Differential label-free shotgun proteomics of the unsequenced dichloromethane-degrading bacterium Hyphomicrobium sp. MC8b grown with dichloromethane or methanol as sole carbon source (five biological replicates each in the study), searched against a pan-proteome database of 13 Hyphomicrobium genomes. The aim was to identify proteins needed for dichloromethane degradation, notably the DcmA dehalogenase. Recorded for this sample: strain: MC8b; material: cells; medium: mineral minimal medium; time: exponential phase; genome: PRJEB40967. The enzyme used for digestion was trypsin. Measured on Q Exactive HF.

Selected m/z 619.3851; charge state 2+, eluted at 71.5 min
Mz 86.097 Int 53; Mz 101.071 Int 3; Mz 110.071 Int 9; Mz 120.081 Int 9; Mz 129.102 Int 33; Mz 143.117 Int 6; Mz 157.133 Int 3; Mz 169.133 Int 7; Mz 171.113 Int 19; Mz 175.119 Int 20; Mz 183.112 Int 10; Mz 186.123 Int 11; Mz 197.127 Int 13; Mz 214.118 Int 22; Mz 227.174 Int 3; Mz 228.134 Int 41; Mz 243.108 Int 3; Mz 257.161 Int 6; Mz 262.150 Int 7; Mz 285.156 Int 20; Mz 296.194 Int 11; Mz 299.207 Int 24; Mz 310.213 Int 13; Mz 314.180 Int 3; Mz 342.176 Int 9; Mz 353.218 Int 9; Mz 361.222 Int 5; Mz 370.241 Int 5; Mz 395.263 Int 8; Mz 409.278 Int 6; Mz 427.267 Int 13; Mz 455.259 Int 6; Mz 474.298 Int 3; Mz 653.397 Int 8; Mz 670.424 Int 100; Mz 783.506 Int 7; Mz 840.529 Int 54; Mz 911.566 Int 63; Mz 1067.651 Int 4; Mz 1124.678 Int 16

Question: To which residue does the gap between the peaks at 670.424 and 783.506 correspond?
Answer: The gap is 113.082, which matches leucine or isoleucine (L/I), residue mass 113.084.

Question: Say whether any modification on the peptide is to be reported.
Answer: None.

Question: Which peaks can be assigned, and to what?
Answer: 86.097 imm(L/I) | 143.117 a2 | 169.133 int(PV-CO) | 171.113 b2 | 175.119 y1 | 197.127 int(PV) | 214.118 int(GGV) | 228.134 b3 | 262.150 y2 | 285.156 int(GGVA) | 310.213 int(IPV) | 361.222 y3 | 409.278 int(PVLV) | 427.267 a6 | 455.259 b6 | 474.298 y4 | 653.397 y6-NH3 | 670.424 y6 | 783.506 y7 | 840.529 y8 | 911.566 y9 | 1067.651 y11 | 1124.678 y12

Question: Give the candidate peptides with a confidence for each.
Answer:
#1 IGGVAGIPVLVSR (confidence 0.99)

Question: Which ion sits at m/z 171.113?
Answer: That's b2 at m/z 171.113, in other words the first 2 residues (IG), charge 1+.

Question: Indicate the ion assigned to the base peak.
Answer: Ion: y6. m/z: 670.424. Corresponds to the last 6 residues (PVLVSR), charge 1+.